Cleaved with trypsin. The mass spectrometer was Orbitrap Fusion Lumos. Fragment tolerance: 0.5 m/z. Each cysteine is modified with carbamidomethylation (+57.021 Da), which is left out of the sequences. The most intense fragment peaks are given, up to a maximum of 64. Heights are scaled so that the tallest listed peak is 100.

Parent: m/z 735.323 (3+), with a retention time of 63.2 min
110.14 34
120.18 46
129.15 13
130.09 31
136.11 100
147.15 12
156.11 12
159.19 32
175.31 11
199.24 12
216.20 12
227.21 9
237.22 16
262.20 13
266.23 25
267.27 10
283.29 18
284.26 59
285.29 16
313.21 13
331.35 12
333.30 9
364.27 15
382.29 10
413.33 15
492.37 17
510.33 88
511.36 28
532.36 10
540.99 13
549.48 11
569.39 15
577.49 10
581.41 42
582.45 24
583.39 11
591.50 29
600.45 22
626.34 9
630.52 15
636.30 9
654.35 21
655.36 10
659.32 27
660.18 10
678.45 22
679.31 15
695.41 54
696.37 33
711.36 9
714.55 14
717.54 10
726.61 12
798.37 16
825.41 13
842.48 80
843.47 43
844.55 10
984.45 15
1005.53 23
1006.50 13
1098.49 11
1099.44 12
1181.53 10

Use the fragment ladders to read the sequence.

Precursor at m/z 735.323 and 3+, hence neutral mass 2202.947 Da.

y series, read from the C-terminus, starting from water plus a proton (19.018):
y1 147.15: +128.13 = K/Q
y2 284.26: +137.11 = H
y3 413.33: +129.07 = E
y4 510.33: +97.00 = P
y5 581.41: +71.08 = A
y6 695.41: +114.00 = N
y7 842.48: +147.07 = F
y8 1005.53: +163.05 = Y
From the last y ion to the whole peptide (MH+): 1198.42 = an unresolved gap

From a start of one proton (1.007), the b ions read from the N-terminal end:
b ion 654.35: +653.34 = an unresolved gap
b ion 711.36: +57.01 = G
b ion 798.37: +87.01 = S
b ion 984.45: +186.08 = W
b ion 1098.49: +114.04 = N

From b 1098.49, y 1005.53 and the neutral mass: 100.94 = T

Partial sequence: [653.34]GSWNTYFNAPEH(K/Q).

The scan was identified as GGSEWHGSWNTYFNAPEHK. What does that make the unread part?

GGSEWH accounts for the 653.34 gap (calc. 653.256).
Its calculated mass is 2202.951 Da, and the precursor gives 2202.947.

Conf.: confident, 99%
Fragment assignments: 136.11 imm Y, 510.33 y4, 842.48 y7, 284.26 y2, 695.41 y6, 120.18 imm F, 843.47 y7 M+1, 581.41 y5, 110.14 imm H, 159.19 imm W, 591.50 b11-H2O^2+, 511.36 y4 M+1, 266.23 y2-H2O, 1005.53 y8, 600.45 b11^2+, 654.35 b6, 798.37 b8, 984.45 b9, 413.33 y3, 825.41 y7-NH3, 540.99 b10-H2O^2+, 313.21 b4-H2O, 1006.50 y8 M+1, 129.15 y1-H2O, 147.15 y1, 1098.49 b10, 655.36 b6 M+1, 1181.53 b11-H2O, 636.30 b6-H2O, 711.36 b7, 626.34 a6